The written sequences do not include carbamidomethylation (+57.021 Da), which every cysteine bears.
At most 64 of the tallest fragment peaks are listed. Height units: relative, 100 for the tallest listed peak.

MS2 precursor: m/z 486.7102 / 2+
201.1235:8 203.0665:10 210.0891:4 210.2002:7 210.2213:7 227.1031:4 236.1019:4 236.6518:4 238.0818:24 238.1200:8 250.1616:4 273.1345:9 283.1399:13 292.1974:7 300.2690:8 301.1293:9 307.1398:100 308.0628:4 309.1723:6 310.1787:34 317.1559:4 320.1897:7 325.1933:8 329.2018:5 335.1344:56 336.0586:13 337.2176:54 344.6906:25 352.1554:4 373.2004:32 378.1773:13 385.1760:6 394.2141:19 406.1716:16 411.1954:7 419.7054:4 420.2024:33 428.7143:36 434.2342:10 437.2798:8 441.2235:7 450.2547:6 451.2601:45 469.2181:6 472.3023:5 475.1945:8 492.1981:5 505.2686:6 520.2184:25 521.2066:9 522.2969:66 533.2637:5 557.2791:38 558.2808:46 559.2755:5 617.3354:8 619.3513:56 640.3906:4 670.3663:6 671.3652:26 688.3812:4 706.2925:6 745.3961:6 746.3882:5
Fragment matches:
| m/z | ion |
|---|---|
| 283.1399 | int(PAN) |
| 310.1787 | y5++ |
| 320.1897 | y2-NH3 |
| 336.0586 | b3-H2O |
| 337.2176 | y2 |
| 344.6906 | y6-H3PO4++ |
| 373.2004 | y7-H3PO4++ |
| 434.2342 | y3-NH3 |
| 451.2601 | y3 |
| 469.2181 | int(PANW) |
| 505.2686 | y4-NH3 |
| 522.2969 | y4 |
| 619.3513 | y5 |
| 745.3961 | y7-H3PO4 |
Best match: EGS[Phospho]PANWK[Label:2H(4)] (very strong, 99%)
PTMs: phosphorylation on S3 and a SILAC label on K8
Chemical formula: C39H54[2H]4N11O16P
Share of listed intensity explained: 36%
Backbone bonds with an ion: 4 of 7
Source protein: Actin-like protein 6A (ACTL6A, O96019)
Location: 231-238
Organism: Homo sapiens
Precursor neutral mass: 971.406 Da
Residues the ladder does not order: E1-S3, W7-K8

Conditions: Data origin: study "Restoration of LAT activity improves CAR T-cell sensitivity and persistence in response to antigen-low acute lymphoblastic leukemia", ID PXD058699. The sample was prepared from Homo sapiens. Recorded for this sample: strain: Jurkat (CD22BBz CAR clone) co-incubated with NALM6; material: cells; time: 15 min co-incubation; extract: phosphopeptides (TiO2 and Fe-NTA enrichment); fraction: high pH fraction 5. The digest was prepared with trypsin. MS/MS on Q Exactive HF-X, fragmentation by HCD.